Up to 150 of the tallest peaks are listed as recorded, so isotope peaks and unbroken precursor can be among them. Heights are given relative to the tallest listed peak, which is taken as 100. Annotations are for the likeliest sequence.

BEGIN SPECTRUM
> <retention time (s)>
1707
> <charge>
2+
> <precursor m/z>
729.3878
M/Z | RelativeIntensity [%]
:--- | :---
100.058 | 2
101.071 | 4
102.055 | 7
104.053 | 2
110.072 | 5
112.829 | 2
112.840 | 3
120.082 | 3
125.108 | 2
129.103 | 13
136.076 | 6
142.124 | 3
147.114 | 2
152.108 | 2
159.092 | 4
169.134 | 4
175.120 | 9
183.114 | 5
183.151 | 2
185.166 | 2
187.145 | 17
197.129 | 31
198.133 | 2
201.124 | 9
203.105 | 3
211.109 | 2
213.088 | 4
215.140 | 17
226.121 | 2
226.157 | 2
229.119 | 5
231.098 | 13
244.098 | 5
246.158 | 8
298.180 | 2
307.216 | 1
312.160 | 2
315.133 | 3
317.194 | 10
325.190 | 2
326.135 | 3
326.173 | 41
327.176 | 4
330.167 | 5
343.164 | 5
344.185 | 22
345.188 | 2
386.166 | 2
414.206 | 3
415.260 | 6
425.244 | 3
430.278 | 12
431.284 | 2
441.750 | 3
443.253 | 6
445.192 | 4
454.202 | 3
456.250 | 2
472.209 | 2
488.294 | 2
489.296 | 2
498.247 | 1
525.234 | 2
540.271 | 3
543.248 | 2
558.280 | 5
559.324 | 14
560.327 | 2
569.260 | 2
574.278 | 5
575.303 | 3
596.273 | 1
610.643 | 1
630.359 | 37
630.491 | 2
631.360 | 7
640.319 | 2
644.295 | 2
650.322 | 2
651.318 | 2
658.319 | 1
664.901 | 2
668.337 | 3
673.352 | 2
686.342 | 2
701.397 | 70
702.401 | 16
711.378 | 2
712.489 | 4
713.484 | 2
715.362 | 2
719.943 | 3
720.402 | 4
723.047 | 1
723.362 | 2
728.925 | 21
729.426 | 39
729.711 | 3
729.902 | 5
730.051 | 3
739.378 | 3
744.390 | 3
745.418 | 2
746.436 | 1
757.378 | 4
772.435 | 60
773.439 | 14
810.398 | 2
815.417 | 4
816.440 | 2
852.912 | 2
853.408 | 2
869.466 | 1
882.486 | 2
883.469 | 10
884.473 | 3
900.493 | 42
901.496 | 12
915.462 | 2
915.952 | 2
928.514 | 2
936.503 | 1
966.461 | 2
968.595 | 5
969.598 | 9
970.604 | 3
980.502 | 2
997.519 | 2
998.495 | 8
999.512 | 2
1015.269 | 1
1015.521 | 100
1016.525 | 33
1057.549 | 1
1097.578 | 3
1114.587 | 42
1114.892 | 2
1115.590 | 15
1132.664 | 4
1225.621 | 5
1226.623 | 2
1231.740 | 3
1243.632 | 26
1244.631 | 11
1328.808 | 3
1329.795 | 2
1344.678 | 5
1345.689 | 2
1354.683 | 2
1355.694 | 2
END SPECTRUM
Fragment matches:
- 101.07: immonium Q
- 102.06: immonium E
- 175.12: y1
- 187.15: a2
- 197.13: b2-H2O
- 198.13: b2-H2O iso1
- 201.12: internal-EV-CO
- 203.11: internal-TE-CO
- 211.11: internal-EV-H2O
- 213.09: internal-TE-H2O
- 215.14: b2
- 229.12: internal-EV
- 231.10: internal-TE
- 246.16: y2
- 315.13: internal-DQA
- 317.19: y3
- 326.17: b3-H2O
- 327.18: b3-H2O iso1
- 330.17: internal-TEV
- 343.16: internal-VDQ
- 344.19: b3
- 345.19: b3 iso1
- 386.17: internal-DQAA
- 415.26: a4
- 425.24: b4-H2O
- 430.28: y4
- 431.28: y4 iso1
- 441.75: y9-H2O++
- 443.25: b4
- 445.19: internal-TEVD
- 472.21: internal-EVDQ
- 540.27: b5-H2O
- 558.28: b5
- 559.32: y5
- 560.33: y5 iso1
- 630.36: y6
- 631.36: y6 iso1
- 686.34: b6
- 701.40: y7
- 702.40: y7 iso1
- 757.38: b7
- 772.44: y8
- 773.44: y8 iso1
- 810.40: b8-H2O
- 882.49: y9-H2O
- 883.47: y9-NH3
- 884.47: y9-NH3 iso1
- 900.49: y9
- 901.50: y9 iso1
- 997.52: y10-H2O
- 998.50: y10-NH3
- 1015.52: y10
- 1016.53: y10 iso1
- 1114.59: y11
- 1115.59: y11 iso1
- 1225.62: y12-H2O
- 1226.62: y12-H2O iso1
- 1243.63: y12
- 1244.63: y12 iso1
- 1344.68: y13
- 1345.69: y13 iso1
Candidates, best first: {"LTEVDQAAAELAAR": "firm"}
Mass error: +6.1 ppm
Explained intensity: 74%
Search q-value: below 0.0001
Source protein: N-methylhydantoinase A/oxoprolinase/acetone carboxylase, beta subunit (SAMN02745219_00450, A0A1M6BMS4)
Residues: 116-129
Precursor neutral mass: 1456.761 Da

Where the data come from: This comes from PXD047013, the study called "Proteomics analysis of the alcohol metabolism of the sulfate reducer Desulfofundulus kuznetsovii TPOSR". Sample organism: Desulfofundulus sp. TPOSR. Sample details: strain: TPOSR (DSM 110707); genome: GCF_011393055.1; material: cells; treatment: lactate (20 mM) as electron donor; time: mid-exponential phase. Protein cleavage by trypsin. Spectra from Orbitrap Exploris 480, fragmentation method HCD.